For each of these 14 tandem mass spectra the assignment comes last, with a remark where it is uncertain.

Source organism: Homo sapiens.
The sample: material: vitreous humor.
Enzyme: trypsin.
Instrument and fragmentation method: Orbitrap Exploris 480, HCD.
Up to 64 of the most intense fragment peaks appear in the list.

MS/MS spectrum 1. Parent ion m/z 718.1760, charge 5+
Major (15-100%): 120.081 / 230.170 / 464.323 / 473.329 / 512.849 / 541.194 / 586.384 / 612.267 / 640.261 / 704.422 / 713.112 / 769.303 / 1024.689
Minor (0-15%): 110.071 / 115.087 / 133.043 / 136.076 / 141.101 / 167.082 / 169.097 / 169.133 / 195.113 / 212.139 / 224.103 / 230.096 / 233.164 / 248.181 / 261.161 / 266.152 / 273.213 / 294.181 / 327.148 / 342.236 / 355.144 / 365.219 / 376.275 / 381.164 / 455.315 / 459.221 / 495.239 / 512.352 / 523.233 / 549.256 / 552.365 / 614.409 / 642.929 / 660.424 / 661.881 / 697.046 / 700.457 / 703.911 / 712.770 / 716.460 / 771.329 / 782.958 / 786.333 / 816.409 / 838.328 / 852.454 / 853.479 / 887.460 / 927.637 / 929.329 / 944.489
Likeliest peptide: (+229.16)-C(+47.98)C(+57.02)VEC(+57.02)PPC(+57.02)PAPPVAGPSVFLFPPK(+229.16)PK(+229.16) (0.90)
Elemental formula: C154[13C]12H259N34[15N]3O42S4
Precursor error: -0.8 ppm
Intensity explained: 69%
Taxon: Homo sapiens
Observed mass: 3585.844 Da
Order not fixed by the main ion series: P6-A10, P11-V18, P23-K24
Assigned peaks:
512.849 y5++
120.081 immonium F
586.384 y6++
1024.689 y5
473.329 y2
230.170 whole tag
640.261 b3
541.194 b2
769.303 b4
464.323 y4++
612.267 a3
929.329 b5
376.275 y1
381.164 b1
523.233 int. PPC(+57.02)PA
716.460 y8++
133.043 immonium C(cam)
927.637 y4
712.770 y16+++
294.181 int. PPV
365.219 int. APPV
642.929 y7++
355.144 int. C(+57.02)PP
261.161 int. FL
342.236 y5+++
169.097 int. PA
195.113 int. PP
233.164 int. FL-CO
455.315 y2-H2O
266.152 int. PAP
141.101 int. PA-CO

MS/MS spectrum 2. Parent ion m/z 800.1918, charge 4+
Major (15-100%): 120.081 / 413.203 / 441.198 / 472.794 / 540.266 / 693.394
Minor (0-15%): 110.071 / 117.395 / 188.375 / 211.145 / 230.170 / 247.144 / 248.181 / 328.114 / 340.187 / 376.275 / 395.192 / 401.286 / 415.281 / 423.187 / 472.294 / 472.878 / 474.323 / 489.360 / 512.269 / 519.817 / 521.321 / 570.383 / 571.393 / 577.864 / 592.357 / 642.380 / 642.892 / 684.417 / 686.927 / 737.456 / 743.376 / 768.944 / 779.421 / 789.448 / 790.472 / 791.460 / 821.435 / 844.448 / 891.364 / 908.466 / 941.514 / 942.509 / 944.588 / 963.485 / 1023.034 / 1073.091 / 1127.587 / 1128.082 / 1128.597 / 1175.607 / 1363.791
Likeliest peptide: (+229.16)-EK(+229.16)IDPLEVEEGDPIVLPC(+57.02)NPPK(+229.16) and a sodium ion in place of a proton (+21.982 Da), position not fixed by the fragments (0.90)
Taxon: Homo sapiens
Observed mass: 3196.738 Da
Assigned peaks:
472.794 b4++
230.170 whole tag
376.275 y1
1128.082 y18++ 13C
570.383 y3
642.380 b7++
944.588 b4
577.864 b6++
844.448 y5
779.421 y12++
1127.587 y18++
908.466 y14++
1023.034 b14++
415.281 b3++
1363.791 y10
521.321 b5++
340.187 int. PLE
941.514 y6
684.417 y4

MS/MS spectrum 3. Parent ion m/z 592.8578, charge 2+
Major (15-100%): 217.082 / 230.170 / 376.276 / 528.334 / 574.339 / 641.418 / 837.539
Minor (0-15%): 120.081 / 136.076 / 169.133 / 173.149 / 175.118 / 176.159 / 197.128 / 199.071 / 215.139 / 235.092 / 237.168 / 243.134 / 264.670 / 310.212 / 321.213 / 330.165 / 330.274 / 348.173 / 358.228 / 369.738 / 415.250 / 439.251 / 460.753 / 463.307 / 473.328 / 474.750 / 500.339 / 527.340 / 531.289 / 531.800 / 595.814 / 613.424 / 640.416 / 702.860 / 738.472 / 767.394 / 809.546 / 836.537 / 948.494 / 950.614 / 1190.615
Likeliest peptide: (+229.16)-QGLLPVLES (0.99)
Elemental formula: C51[13C]4H94N11[15N]O16
Precursor error: -0.4 ppm
Intensity explained: 73%
Observed mass: 1183.701 Da
Peptide ends: one end was not made by the enzyme
Order not fixed by the main ion series: E8-S9
Assigned peaks:
641.418 b4
528.334 b3
837.539 b6
230.170 whole tag
217.082 y2-H2O
500.339 a3
169.133 int. PV-CO
809.546 a6
197.128 int. PV
415.250 b2
243.134 int. LE
738.472 b5
613.424 a4
215.139 int. LE-CO
358.228 b1
310.212 int. LPV
330.165 y3-H2O
950.614 b7
235.092 y2
439.251 int. PVLE
348.173 y3

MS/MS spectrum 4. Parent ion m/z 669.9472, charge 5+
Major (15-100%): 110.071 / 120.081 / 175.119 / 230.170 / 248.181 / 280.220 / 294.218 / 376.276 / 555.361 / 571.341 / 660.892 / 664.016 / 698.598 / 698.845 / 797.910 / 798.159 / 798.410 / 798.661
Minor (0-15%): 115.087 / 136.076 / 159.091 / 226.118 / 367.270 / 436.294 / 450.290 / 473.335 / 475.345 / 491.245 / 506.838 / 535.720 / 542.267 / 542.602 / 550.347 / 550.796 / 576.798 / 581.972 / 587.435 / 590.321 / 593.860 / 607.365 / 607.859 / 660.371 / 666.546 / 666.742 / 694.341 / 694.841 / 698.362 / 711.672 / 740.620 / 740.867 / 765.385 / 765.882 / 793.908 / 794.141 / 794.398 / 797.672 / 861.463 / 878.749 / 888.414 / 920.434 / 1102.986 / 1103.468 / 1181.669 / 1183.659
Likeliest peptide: (+229.16)-K(+229.16)PSQLSSFSWDNC(+57.02)DEGK(+229.16)DPAVIR + a sodium ion in place of a proton (+21.982 Da) (site open) (0.40)
Observed mass: 3344.700 Da
Assigned peaks:
555.361 y5
230.170 whole tag
175.119 y1
120.081 immonium F
294.218 b1++
920.434 y22+++
450.290 b4++
607.365 y9++
861.463 b11++
542.602 y12+++ 13C
593.860 b7++
550.347 b6++
666.742 precursor-NH3^5 13C
159.091 immonium W
587.435 b1
542.267 y12+++
666.546 precursor-NH3^5
506.838 b5++

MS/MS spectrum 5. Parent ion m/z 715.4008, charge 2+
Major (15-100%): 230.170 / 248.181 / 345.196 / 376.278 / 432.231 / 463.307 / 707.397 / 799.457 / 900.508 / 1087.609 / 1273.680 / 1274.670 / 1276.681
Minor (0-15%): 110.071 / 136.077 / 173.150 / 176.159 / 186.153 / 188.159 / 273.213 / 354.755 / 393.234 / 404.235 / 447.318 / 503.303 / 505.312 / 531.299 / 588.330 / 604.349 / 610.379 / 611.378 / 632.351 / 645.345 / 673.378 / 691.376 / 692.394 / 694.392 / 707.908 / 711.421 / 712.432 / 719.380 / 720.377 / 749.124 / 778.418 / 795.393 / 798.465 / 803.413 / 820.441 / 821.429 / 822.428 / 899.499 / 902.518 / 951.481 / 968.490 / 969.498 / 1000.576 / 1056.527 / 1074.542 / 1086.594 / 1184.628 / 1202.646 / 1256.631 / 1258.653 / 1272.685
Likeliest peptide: (+229.16)-DSVTSTFSK(+229.16) (0.99)
Elemental formula: C57[13C]8H106N12[15N]2O21
Precursor error: +0.3 ppm
Intensity explained: 36%
Taxon: Homo sapiens
Observed mass: 1428.787 Da
Peptide ends: one end was not made by the enzyme
Order not fixed by the main ion series: none
Assigned peaks:
230.170 whole tag
345.196 b1
376.278 y1
432.231 b2
463.307 y2
531.299 b3
503.303 a3
694.392 y4-NH3
404.235 a2
632.351 b4
610.379 y3
899.499 y6
719.380 b5
798.465 y5
711.421 y4
604.349 a4
820.441 b6

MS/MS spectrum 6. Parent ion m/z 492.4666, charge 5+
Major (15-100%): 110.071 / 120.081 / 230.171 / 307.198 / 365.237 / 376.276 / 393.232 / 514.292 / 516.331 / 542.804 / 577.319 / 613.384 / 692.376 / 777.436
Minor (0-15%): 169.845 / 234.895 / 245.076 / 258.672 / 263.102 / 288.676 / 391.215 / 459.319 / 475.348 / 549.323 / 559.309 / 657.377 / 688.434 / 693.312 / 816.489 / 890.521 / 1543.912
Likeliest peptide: (+229.16)-YPSLSIHGIEGAFDEPGT(-18.01)K(+229.16) (0.90)
Elemental formula: C107[13C]8H174N24[15N]2O33
Precursor error: +0.8 ppm
Intensity explained: 87%
Taxon: Homo sapiens
Observed mass: 2457.297 Da
Order not fixed by the main ion series: P2-S3, L4-S5, I9-G11, A12-E15
Assigned peaks:
120.081 immonium F
393.232 b1
613.384 y4
516.331 y3
307.198 y4++
230.171 whole tag
542.804 b8++
376.276 y1
577.319 b3
110.071 immonium H
777.436 b5
692.376 b11++
514.292 b7++
365.237 a1
559.309 b3-H2O
263.102 int. FD
890.521 b6
459.319 y2
245.076 int. DE
549.323 a3
258.672 y3++

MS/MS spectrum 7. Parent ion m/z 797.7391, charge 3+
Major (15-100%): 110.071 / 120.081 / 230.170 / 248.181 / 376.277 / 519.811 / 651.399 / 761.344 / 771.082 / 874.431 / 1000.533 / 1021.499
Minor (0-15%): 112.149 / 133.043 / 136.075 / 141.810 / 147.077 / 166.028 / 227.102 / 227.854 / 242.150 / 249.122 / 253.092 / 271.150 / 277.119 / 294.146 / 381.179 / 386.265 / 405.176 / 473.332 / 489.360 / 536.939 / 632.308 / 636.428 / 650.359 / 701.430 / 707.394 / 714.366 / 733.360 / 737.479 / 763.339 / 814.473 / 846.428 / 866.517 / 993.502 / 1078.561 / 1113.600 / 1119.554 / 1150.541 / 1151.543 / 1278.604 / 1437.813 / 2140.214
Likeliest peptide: (+229.16)-QNC(+57.02)ELFEQLGEYK(+229.16)FQ (0.99)
Elemental formula: C102[13C]8H165N23[15N]2O32S
Precursor error: -1.2 ppm
Intensity explained: 57%
Taxon: Homo sapiens
Observed mass: 2390.195 Da
Peptide ends: one end was not made by the enzyme
Order not fixed by the main ion series: Q1-C3, G10-E11
Assigned peaks:
120.081 immonium F
230.170 whole tag
761.344 b4
874.431 b5
1000.533 y6
1021.499 b6
651.399 y3
277.119 y2-NH3
707.394 int. GEYK(+229.16)
133.043 immonium C(cam)
1151.543 b7 13C
1150.541 b7
814.473 y4
1278.604 b8
136.075 immonium Y
632.308 b3
993.502 a6
294.146 y2
147.077 y1
242.150 int. QL
405.176 int. FEQ

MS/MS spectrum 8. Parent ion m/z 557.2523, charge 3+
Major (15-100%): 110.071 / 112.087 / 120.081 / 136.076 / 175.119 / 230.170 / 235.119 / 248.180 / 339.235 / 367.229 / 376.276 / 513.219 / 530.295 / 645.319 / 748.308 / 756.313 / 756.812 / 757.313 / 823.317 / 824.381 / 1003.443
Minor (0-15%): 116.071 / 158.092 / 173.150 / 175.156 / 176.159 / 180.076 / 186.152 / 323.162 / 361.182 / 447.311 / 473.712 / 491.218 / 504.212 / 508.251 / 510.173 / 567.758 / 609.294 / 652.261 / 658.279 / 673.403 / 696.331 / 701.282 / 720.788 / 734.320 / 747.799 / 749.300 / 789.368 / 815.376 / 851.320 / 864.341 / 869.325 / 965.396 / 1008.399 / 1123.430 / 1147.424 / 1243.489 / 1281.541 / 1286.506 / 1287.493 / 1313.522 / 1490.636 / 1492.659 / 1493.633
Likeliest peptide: unknown
Observed mass: 1668.735 Da

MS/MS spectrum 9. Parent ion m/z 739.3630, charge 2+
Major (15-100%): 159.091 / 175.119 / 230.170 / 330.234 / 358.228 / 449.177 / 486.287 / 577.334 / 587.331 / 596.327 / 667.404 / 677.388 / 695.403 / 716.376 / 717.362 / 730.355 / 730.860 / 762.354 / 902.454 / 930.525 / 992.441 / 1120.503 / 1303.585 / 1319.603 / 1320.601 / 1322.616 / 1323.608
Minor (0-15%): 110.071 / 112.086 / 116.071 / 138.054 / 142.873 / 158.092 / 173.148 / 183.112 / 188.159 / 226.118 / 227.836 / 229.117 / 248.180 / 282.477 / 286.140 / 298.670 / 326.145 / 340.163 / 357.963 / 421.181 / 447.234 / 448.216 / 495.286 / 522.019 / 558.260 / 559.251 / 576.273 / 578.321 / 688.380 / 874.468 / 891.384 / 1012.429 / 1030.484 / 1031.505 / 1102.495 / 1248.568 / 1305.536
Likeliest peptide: (+229.16)-QQTEWQSGQ(+0.98)R (0.55) / (+229.16)-QQTEWQ(+0.98)SGQR (0.40)
Taxon: Homo sapiens
Observed mass: 1476.711 Da
Assigned peaks for the leading candidate:
230.170 whole tag
716.376 b4
175.119 y1
358.228 b1
730.860 precursor-H2O++ 13C
762.354 y6
1120.503 y9
992.441 y8
486.287 b2
159.091 immonium W
902.454 b5
587.331 b3
330.234 a1
730.355 precursor-H2O++
688.380 a4
158.092 y1-NH3
576.273 y5
1102.495 y9-H2O
558.260 y5-H2O
112.086 immonium R-NH3
559.251 y5-NH3
448.216 y4

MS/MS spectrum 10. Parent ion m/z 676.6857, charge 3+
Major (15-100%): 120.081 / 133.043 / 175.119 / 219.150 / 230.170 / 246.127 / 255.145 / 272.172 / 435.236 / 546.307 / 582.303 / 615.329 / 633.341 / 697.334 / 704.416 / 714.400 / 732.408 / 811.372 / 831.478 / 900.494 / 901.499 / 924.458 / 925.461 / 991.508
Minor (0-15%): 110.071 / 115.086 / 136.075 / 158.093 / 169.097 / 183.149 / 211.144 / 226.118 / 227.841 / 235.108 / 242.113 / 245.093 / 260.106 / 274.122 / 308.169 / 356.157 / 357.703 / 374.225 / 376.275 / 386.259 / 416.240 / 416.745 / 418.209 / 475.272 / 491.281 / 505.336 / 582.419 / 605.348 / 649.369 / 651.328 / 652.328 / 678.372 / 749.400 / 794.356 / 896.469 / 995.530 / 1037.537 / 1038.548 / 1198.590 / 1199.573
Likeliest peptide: (+229.16)-SGTASVVC(+57.02)LLNN(+0.98)FYPR (0.99)
Elemental formula: C87[13C]4H143N22[15N]O27S
Precursor error: +0.2 ppm
Intensity explained: 73%
Observed mass: 2027.035 Da
Order not fixed by the main ion series: S1-G2
Assigned peaks:
633.341 b5
582.303 y4
732.408 b6
615.329 b5-H2O
120.081 immonium F
831.478 b7
230.170 whole tag
133.043 immonium C(cam)
811.372 y6
272.172 y2
255.145 y2-NH3
546.307 b4
704.416 a6
697.334 y5
924.458 y7
991.508 b8
714.400 b6-H2O
175.119 y1
246.127 int. C(+57.02)L-CO
435.236 y3
475.272 b3
1038.548 y8 13C
260.106 int. VC(+57.02)
136.075 immonium Y
1037.537 y8
605.348 a5
418.209 y3-NH3
158.093 y1-NH3
274.122 int. C(+57.02)L
374.225 b2

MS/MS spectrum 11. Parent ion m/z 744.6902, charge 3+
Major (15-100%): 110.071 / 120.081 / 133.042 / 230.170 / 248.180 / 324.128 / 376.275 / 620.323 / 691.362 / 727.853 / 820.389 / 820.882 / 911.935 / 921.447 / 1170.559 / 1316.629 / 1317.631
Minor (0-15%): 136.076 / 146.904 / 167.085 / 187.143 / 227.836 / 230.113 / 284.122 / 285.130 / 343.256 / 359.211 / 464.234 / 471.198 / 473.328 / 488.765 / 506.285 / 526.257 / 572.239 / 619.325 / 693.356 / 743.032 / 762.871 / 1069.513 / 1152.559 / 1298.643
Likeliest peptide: (+229.16)-EFNAETFTFHADIC(+57.02)TLS (0.99)
Elemental formula: C97[13C]4H147N22[15N]O32S
Precursor error: +3.6 ppm
Intensity explained: 60%
Taxon: Homo sapiens
Observed mass: 2231.049 Da
Peptide ends: one end was not made by the enzyme
Order not fixed by the main ion series: F7-F9, H10-A11, D12-S17
Assigned peaks:
110.071 immonium H
120.081 immonium F
230.170 whole tag
820.389 b5
620.323 b3
691.362 b4
1317.631 b9 13C
921.447 b6
133.042 immonium C(cam)
324.128 int. HAD
1316.629 b9
1152.559 b8-NH3
471.198 int. FHAD
359.211 b1
1298.643 b9-H2O
762.871 b11++
506.285 b2

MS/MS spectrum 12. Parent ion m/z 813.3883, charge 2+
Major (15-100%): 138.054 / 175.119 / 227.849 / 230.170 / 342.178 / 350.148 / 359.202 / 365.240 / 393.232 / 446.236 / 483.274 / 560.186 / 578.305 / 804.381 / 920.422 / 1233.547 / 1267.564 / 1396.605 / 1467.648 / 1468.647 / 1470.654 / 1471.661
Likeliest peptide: (+229.16)-YGQQGSGSGQ(+0.98)SPSR (0.75) / (+229.16)-YGQQ(+0.98)GSGSGQSPSR (0.05)
Observed mass: 1624.762 Da
Assigned peaks for the leading candidate:
230.170 whole tag
1233.547 y13
342.178 y3-NH3
1267.564 b11
365.240 a1
446.236 y4
393.232 b1
175.119 y1
804.381 precursor-H2O++
920.422 y10
359.202 y3
578.305 b3

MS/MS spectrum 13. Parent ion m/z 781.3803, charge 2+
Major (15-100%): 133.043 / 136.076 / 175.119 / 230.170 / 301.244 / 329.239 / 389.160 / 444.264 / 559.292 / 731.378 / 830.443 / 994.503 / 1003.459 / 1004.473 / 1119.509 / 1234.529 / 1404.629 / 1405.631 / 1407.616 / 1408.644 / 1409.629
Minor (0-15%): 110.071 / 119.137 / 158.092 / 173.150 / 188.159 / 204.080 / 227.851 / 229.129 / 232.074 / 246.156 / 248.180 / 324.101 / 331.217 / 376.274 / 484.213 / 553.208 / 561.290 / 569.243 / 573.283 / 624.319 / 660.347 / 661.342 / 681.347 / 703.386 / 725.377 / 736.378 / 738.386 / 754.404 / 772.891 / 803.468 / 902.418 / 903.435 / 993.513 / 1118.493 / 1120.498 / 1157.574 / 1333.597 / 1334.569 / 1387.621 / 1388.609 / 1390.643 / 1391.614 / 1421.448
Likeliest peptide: (+229.16)-AE(+14.02)DTAVYYC(+57.02)AR (0.90)
Elemental formula: C65[13C]4H105N16[15N]O22S
Precursor error: +1.0 ppm
Intensity explained: 45%
Observed mass: 1560.746 Da
Order not fixed by the main ion series: A1-E2, Y8-C9
Assigned peaks:
230.170 whole tag
136.076 immonium Y
559.292 b3
830.443 b6
731.378 b5
175.119 y1
444.264 b2
1003.459 y8
389.160 y3-NH3
133.043 immonium C(cam)
993.513 b7
660.347 b4
1118.493 y9
246.156 y2
229.129 y2-NH3
703.386 a5
569.243 y4
158.092 y1-NH3
902.418 y7
1387.621 b10

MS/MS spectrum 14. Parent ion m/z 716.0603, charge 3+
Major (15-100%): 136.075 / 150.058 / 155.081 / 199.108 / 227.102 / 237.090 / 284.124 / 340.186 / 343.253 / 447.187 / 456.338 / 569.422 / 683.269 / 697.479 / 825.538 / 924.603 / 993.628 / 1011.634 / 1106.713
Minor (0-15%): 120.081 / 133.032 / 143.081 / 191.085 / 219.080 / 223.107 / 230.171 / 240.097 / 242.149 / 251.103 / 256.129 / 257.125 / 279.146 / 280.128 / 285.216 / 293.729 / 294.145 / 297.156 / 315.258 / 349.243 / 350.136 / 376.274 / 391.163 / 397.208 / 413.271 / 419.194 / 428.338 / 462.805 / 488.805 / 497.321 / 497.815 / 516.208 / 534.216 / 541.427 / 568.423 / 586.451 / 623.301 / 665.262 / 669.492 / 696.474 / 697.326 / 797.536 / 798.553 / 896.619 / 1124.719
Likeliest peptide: (+229.16)-LLLQQVSLPELPGEYSM (0.99)
Elemental formula: C95[13C]4H161N20[15N]O29S
Precursor error: -0.2 ppm
Intensity explained: 82%
Taxon: Homo sapiens
Observed mass: 2145.159 Da
Peptide ends: one end was not made by the enzyme
Order not fixed by the main ion series: P9-L11, P12-Y15
Assigned peaks:
569.422 b3
697.479 b4
456.338 b2
284.124 int. PGE
825.538 b5
136.075 immonium Y
227.102 int. PE
237.090 y2
150.058 y1
993.628 b7-H2O
1011.634 b7
340.186 int. LPE
155.081 int. PG
683.269 y6
924.603 b6
447.187 int. PGEY
343.253 b1
1106.713 b8-H2O
199.108 int. PE-CO
230.171 whole tag
1124.719 b8
623.301 int. PELPGE
534.216 int. PGEYS
251.103 int. YS
223.107 int. YS-CO
665.262 y6-H2O
541.427 a3
257.125 int. QQ
350.136 int. GEY
428.338 a2
219.080 y2-H2O
315.258 a1
397.208 int. ELPG
242.149 int. LQ